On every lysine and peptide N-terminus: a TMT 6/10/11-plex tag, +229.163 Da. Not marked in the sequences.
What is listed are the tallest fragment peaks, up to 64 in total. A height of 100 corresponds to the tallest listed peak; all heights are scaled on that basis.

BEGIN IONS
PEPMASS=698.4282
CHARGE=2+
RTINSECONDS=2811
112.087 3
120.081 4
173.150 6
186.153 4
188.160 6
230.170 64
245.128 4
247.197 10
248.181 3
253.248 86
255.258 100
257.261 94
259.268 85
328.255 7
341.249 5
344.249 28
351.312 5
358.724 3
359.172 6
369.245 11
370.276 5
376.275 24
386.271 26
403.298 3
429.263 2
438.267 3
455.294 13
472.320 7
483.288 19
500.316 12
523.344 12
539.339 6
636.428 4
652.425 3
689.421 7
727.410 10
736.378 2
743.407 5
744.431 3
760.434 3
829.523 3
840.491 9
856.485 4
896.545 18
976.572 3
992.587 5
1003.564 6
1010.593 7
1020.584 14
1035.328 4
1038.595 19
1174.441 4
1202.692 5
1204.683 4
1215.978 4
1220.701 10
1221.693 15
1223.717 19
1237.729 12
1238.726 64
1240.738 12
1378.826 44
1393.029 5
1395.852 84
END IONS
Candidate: RNP[Oxidation]FLFK 0.70
Observed mass: 1394.842 Da
Annotation: 112.087: imm(R-NH3); 120.081: imm(F); 230.170: whole tag; 376.275: y1; 386.271: b1; 472.320: a2; 483.288: b2-NH3; 500.316: b2; 523.344: y2; 636.428: y3; 689.421: parent-H2O++; 743.407: b4-NH3; 760.434: b4; 856.485: b5-NH3; 896.545: y5; 992.587: a6; 1003.564: b6-NH3; 1010.593: y6; 1020.584: b6; 1395.852: parent

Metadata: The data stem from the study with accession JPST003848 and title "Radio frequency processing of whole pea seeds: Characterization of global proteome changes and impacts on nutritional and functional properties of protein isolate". Species sampled: Lathyrus oleraceus subsp. oleraceus. Recorded for this sample: material: seed protein isolate. Protease used: trypsin. The instrument used was Q Exactive.